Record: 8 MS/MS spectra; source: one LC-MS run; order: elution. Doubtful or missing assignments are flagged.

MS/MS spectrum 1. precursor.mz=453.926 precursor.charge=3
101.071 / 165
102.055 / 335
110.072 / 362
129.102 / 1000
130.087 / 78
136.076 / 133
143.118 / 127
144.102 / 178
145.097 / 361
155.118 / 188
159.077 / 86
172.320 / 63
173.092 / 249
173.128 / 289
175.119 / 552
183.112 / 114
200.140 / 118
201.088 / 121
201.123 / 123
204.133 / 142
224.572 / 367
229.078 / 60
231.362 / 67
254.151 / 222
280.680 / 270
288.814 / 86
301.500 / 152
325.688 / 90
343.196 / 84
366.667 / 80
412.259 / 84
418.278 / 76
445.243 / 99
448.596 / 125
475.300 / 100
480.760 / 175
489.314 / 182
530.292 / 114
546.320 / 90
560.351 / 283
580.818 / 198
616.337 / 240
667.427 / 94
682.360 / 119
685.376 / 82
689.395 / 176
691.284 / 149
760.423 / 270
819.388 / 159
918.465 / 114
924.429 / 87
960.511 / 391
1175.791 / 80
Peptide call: KATVAEAEAATK(+14.02)R [probable, 90%]
Peak annotations:
- y1, 175.119
- y9, 960.511
- E immonium, 102.055
- y5, 560.351
- y5++, 280.680
- y12++, 616.337
- y11++, 580.818
- y4, 489.314
- y6, 689.395
- y9++, 480.760
- b2, 200.140
- b2-NH3, 183.112
- y10++, 530.292
- y8++, 445.243
- int. ATVA, 343.196
- y3, 418.278

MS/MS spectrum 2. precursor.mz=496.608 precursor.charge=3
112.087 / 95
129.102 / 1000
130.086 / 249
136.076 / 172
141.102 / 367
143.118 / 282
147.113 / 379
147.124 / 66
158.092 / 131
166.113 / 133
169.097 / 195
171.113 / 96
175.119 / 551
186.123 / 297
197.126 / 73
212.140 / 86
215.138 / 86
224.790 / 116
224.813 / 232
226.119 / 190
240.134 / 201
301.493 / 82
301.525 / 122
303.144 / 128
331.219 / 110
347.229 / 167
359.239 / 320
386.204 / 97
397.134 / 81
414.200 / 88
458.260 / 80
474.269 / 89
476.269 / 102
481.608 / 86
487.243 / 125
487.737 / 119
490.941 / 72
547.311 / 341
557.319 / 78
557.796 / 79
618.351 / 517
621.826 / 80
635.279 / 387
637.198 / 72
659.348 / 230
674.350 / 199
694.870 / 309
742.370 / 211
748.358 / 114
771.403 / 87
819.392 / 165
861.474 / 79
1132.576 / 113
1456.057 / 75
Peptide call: VAK(+57.02)EAADKAAESLK [favoured, 70%]
Peak annotations:
- y1-H2O, 129.102
- y6, 618.351
- y1, 147.113
- y5, 547.311
- y13++, 694.870
- a2, 143.118
- y1-NH3, 130.086
- y12++, 659.348
- b7, 742.370
- y3, 347.229
- y11, 1132.576
- y4, 476.269
- int. AK(+57.02)E, 386.204
- b2, 171.113
- y4-H2O, 458.260
- y11-H2O++, 557.796
- y8, 861.474
- parent-NH3+++, 490.941

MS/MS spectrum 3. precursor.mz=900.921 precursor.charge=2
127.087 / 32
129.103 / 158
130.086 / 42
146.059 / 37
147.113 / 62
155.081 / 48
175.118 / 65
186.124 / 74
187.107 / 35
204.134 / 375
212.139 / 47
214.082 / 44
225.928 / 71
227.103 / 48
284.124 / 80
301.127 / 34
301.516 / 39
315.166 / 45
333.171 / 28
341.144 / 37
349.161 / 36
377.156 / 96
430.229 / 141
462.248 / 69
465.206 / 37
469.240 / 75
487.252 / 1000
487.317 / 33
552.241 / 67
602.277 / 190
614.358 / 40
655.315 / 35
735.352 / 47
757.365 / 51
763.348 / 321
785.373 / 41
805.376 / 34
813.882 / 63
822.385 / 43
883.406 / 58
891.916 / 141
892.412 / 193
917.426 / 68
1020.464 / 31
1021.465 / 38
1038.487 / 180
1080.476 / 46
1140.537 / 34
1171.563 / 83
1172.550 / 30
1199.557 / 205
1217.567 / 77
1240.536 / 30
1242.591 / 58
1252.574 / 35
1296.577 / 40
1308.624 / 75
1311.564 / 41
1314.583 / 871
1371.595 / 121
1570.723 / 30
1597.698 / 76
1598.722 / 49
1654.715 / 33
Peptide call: SSGGGFGGRPGPGQN(+0.98)GPEGK [secure, 99%]
Peak annotations:
- y5, 487.252
- b15, 1314.583
- y2, 204.134
- b9, 763.348
- b14, 1199.557
- parent-NH3++, 892.412
- y6, 602.277
- y11, 1038.487
- y1-H2O, 129.103
- parent-H2O++, 891.916
- y4, 430.229
- b16, 1371.595
- a14, 1171.563
- int. GPE, 284.124
- b18, 1597.698
- y14, 1308.624
- y5-H2O, 469.240
- y2-H2O, 186.124
- b11, 917.426
- int. PGPGQN(+0.98), 552.241
- y18++, 813.882
- y1, 147.113
- int. PG, 155.081
- int. PE, 227.103
- a9, 735.352
- y3-H2O, 315.166
- b3-H2O, 214.082
- y1-NH3, 130.086
- y17++, 785.373
- b15-H2O, 1296.577
- y11-NH3, 1021.465
- int. GPEG, 341.144
- y2-NH3, 187.107
- y18-NH3++, 805.376
- b19, 1654.715
- int. PG-CO, 127.087
- y11-H2O, 1020.464

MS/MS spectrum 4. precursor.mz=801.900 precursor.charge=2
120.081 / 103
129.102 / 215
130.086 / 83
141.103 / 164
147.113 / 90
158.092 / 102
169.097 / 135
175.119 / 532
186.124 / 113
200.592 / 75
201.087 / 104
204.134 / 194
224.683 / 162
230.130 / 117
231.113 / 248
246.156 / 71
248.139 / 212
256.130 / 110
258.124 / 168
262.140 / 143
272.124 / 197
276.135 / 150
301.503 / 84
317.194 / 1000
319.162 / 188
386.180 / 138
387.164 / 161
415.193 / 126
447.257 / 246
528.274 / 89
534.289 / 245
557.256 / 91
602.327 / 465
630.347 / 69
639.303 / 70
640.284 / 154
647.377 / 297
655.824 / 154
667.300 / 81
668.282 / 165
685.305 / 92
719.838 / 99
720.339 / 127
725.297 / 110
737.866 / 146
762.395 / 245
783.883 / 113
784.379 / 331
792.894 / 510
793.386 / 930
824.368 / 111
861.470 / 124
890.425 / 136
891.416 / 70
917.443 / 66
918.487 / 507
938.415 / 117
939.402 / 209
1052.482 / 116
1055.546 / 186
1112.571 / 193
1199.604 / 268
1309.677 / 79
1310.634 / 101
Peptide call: QFQSGHGVDLSK(+57.02)DK [uncertain, 60%]; else QFQSGHGVDLSKD(+57.02)K [outside chance, 10%]
The peaks do not settle the modification site.
Peak annotations (top candidate):
- parent-NH3++, 793.386
- parent-H2O++, 792.894
- y8, 918.487
- y5, 647.377
- y11, 1199.604
- y3, 447.257
- y4, 534.289
- y6, 762.395
- y1-H2O, 129.102
- a2, 248.139
- b9-NH3, 939.402
- int. GVD, 272.124
- y10, 1112.571
- y9, 1055.546
- b2-H2O, 258.124
- b6-NH3, 668.282
- b3-NH3, 387.164
- y12-NH3++, 655.824
- b2, 276.135
- y13++, 737.866
- y2, 262.140
- b3-H2O, 386.180
- b13-NH3++, 720.339
- y7, 861.470
- b9-H2O, 938.415
- b10-NH3, 1052.482
- b8-NH3, 824.368
- b7-NH3, 725.297
- F immonium, 120.081
- y12-NH3, 1310.634
- b13-H2O++, 719.838
- b6, 685.305
- y1, 147.113
- y9++, 528.274
- y1-NH3, 130.086
- b6-H2O, 667.300
- y5-NH3, 630.347

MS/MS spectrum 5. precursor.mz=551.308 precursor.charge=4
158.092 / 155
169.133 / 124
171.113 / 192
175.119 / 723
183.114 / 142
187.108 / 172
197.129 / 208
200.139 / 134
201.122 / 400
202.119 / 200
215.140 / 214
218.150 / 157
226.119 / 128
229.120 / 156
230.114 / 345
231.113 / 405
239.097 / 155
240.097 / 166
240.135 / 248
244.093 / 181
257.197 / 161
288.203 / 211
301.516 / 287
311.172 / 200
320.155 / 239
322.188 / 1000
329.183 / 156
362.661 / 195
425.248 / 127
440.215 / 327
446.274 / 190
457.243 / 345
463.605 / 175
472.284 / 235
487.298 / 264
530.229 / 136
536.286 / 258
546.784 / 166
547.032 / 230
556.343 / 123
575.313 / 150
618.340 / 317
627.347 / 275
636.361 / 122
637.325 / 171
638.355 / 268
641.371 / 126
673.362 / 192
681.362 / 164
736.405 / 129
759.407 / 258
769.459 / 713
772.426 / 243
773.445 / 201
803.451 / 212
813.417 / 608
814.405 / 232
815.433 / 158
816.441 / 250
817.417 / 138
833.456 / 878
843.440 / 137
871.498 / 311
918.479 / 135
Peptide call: KAEQLGADLGEKKPTVTM(+15.99)LR selected as M+1 [secure, 99%]
Peak annotations:
- y7, 833.456
- y1, 175.119
- y7-CH4SO, 769.459
- b8, 813.417
- b4, 457.243
- b4-NH3, 440.215
- y5-NH3, 618.340
- b6, 627.347
- y11++, 638.355
- y4, 536.286
- y15++, 816.441
- y2, 288.203
- b3-H2O, 311.172
- int. GAD, 244.093
- y12+++, 463.605
- b7-NH3, 681.362
- y7-H2O, 815.433
- b4++, 229.120
- b3, 329.183
- y1-NH3, 158.092
- b2-NH3, 183.114
- b2, 200.139
- y6, 736.405

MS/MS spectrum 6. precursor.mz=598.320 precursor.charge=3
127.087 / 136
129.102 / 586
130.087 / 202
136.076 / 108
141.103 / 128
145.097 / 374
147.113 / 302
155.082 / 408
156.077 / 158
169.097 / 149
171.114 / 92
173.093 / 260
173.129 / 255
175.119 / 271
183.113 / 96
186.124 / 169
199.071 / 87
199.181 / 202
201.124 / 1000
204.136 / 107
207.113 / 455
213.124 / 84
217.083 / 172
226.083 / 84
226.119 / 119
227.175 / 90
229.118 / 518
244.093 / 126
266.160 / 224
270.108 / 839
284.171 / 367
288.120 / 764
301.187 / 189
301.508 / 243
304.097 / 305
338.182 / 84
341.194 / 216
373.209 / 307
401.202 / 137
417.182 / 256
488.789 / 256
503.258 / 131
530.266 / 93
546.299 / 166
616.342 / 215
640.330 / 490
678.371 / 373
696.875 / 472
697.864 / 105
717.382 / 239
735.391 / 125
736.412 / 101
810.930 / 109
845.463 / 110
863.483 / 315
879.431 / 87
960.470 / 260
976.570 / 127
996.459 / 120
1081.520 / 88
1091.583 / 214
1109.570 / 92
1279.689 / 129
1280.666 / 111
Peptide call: ATDILGMDIKGH(+57.02)TVHK [uncertain, 60%]; else ATDILGMDIK(+57.02)GHTVHK [outside chance, 10%]
The peaks do not settle the modification site.
Peak annotations (top candidate):
- int. TV, 201.124
- b3-H2O, 270.108
- b3, 288.120
- y1-H2O, 129.102
- int. DI, 229.118
- y11++, 640.330
- y12++, 696.875
- b2-H2O, 155.082
- a2, 145.097
- y5, 678.371
- y2, 284.171
- y7, 863.483
- a4, 373.209
- int. GMD, 304.097
- y1, 147.113
- b2, 173.093
- y8++, 488.789
- int. LGMD, 417.182
- int. TV-CO, 173.129
- y6-H2O, 717.382
- y2-H2O, 266.160
- y9, 1091.583
- y1-NH3, 130.087
- int. IL-CO, 199.181
- int. TD, 217.083
- int. KG, 186.124
- y9++, 546.299
- b4, 401.202
- y8, 976.570
- y6, 735.391
- y7-H2O, 845.463
- y14++, 810.930
- int. TV-H2O, 183.113
- int. LG, 171.114
- int. IL, 227.175
- int. TD-H2O, 199.071
- int. TVH, 338.182

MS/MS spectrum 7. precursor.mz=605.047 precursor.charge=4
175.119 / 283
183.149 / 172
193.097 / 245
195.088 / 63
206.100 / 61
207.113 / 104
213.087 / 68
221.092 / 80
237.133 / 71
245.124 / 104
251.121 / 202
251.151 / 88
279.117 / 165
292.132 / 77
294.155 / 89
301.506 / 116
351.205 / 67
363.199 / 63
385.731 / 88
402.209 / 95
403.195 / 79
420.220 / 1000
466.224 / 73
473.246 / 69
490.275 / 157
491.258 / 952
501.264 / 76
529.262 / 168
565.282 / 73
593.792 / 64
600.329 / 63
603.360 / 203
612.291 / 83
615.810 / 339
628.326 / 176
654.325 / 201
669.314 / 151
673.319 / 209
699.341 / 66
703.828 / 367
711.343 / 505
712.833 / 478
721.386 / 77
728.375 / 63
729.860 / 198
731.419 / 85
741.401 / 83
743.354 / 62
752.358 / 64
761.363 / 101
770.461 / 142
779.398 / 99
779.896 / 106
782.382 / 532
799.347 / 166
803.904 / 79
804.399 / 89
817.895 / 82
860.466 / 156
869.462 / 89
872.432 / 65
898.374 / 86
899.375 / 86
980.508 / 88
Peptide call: MFLHVLQGHC(+57.02)NSPIAGYAGTSR selected as M+1 [secure, 99%]
Peak annotations:
- y4, 420.220
- y5, 491.258
- y8, 782.382
- y7, 711.343
- b12++, 712.833
- b12-H2O++, 703.828
- y1, 175.119
- int. GY-CO, 193.097
- a2, 251.121
- y6, 654.325
- b5, 628.326
- b4, 529.262
- b2, 279.117
- b11++, 669.314
- y2-NH3, 245.124
- b13++, 761.363
- y4-H2O, 402.209
- b7, 869.462
- int. LH, 251.151
- b6, 741.401
- b10++, 612.291
- b14++, 817.895
- int. GY, 221.092
- y4-NH3, 403.195
- int. AGY, 292.132
- a4, 501.264
- int. HV, 237.133
- y5-H2O, 473.246
- b13-H2O++, 752.358
- y3, 363.199
- int. GH, 195.088
- a5, 600.329

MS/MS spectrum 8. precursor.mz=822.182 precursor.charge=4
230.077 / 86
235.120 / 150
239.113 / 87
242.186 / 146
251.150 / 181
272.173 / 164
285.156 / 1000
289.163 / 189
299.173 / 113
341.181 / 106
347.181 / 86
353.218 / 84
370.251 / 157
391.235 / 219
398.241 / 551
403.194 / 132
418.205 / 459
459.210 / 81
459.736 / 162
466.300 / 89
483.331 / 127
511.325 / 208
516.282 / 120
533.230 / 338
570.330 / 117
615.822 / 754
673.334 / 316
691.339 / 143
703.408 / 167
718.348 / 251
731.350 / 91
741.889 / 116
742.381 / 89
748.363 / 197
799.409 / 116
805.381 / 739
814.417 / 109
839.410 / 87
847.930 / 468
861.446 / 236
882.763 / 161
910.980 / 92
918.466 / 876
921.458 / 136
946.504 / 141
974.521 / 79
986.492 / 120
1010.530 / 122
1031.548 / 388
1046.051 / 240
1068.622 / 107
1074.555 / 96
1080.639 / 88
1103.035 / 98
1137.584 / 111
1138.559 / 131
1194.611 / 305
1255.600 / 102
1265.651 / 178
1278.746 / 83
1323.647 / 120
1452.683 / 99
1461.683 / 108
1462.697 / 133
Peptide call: none found

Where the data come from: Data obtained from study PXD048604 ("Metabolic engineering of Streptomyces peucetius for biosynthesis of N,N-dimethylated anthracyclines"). The analysed material came from Streptomyces peucetius subsp. caesius. Digested with trypsin. Peptides were fragmented with HCD and the spectra were recorded on Q Exactive HF.